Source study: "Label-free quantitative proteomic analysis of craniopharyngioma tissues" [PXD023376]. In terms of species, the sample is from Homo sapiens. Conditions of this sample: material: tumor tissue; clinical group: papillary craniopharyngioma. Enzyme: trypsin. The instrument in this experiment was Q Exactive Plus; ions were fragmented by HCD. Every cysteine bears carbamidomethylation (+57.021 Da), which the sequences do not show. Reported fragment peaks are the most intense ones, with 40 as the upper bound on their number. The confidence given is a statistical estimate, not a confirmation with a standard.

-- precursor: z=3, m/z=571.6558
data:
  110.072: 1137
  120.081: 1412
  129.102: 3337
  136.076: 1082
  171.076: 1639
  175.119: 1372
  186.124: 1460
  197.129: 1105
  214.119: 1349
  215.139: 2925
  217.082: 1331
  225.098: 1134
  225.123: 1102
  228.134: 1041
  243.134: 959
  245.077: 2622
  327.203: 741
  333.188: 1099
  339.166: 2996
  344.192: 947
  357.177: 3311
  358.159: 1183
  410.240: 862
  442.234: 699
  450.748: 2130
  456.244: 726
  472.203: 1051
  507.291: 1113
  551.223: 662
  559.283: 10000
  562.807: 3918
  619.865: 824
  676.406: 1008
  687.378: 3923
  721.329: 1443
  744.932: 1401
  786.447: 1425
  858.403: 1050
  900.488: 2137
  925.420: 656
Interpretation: SHHLLGLEAVDRPLR
P(correct): 90%
Modified residues: none; Elemental formula: C75H125N25O21; Explained intensity: 10%; Bonds covered: 4 of 14; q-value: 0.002; From protein: TBC1 domain family member 2A (TBC1D2, Q9BYX2); Residues: 589-603; Organism: Homo sapiens
Marked peaks:
y13++	744.932
y1	175.119
immonium H	110.072
b2	225.098
y12++	676.406
y11++	619.865